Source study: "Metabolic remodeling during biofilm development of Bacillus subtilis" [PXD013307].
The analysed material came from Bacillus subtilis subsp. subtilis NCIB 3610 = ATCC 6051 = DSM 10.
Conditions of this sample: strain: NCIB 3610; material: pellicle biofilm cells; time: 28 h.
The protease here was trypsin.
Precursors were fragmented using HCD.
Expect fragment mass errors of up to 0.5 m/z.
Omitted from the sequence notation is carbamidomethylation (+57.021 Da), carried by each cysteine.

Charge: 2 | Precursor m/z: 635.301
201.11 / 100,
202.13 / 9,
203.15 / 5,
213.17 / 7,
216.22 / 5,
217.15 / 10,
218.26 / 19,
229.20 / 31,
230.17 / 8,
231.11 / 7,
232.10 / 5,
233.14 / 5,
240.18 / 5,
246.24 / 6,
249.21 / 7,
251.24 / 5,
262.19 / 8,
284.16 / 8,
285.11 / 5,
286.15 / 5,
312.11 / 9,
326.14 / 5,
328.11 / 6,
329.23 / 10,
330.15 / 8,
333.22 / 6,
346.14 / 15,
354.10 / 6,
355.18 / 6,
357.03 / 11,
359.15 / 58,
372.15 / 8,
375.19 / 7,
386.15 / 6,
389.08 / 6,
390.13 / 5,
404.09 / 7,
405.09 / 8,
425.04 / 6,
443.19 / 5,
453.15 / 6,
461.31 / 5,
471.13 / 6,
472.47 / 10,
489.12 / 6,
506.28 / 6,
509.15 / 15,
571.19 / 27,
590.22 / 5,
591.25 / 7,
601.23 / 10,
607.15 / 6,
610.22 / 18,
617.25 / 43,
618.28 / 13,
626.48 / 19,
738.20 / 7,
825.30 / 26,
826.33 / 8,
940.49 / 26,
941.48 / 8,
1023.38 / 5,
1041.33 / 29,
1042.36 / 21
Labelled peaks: 201.11 is a2 | 218.26 is y2 | 229.20 is b2 | 312.11 is b3-H2O | 328.11 is y3-H2O | 329.23 is y3-NH3 | 346.14 is y3 | 509.15 is y4 | 610.22 is y5 | 626.48 is precursor-H2O++ | 738.20 is y6 | 825.30 is y7 | 826.33 is y7 isotope | 940.49 is y8 | 941.48 is y8 isotope | 1023.38 is y9-H2O | 1041.33 is y9 | 1042.36 is y9 isotope
First choice: DLTDSQTYQAK
Chance of being right: 99%
Mods: none; Molecular formula: C53H84N14O22; Monoisotopic mass: 1268.5885 Da; Backbone bonds with an ion: 8 of 10; Taxon: Bacillus subtilis; Measured neutral mass: 1268.587 Da